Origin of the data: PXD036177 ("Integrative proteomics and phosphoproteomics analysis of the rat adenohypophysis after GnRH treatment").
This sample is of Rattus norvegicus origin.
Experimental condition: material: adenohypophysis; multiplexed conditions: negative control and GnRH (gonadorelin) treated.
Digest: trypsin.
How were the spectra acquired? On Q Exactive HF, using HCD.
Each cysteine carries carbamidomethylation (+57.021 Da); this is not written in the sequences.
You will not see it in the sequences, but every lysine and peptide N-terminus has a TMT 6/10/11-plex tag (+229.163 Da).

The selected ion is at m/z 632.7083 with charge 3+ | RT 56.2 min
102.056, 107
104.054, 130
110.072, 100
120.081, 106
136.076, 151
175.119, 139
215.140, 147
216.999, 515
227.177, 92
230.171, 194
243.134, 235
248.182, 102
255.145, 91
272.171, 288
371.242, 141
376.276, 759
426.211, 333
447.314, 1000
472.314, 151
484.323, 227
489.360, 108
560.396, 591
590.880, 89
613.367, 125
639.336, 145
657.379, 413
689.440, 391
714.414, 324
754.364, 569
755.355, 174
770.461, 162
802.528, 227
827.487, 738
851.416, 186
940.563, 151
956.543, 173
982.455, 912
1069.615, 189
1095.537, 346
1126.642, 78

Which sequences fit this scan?
IAQDLGLELTELVPR (0.99)

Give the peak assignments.
b6: 827.487
b4: 657.379
y6: 714.414
y2: 272.171
y4: 484.323
tag ion: 230.171
b8: 1069.615
y8: 956.543
b5: 770.461
b7: 940.563
y3: 371.242
y1: 175.119
y5: 613.367
imm E: 102.056
y2-NH3: 255.145
y10: 1126.642

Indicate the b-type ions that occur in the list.
b4, b5, b6, b7 and b8.

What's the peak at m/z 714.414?
The ion y6 gives the peak at m/z 714.414; it corresponds to the last 6 residues (TELVPR), charge 1+.

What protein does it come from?
Protocadherin alpha 12 (Pcdha12, Q767I0), residues 48 to 62; it is shared, with other genes numbering 3.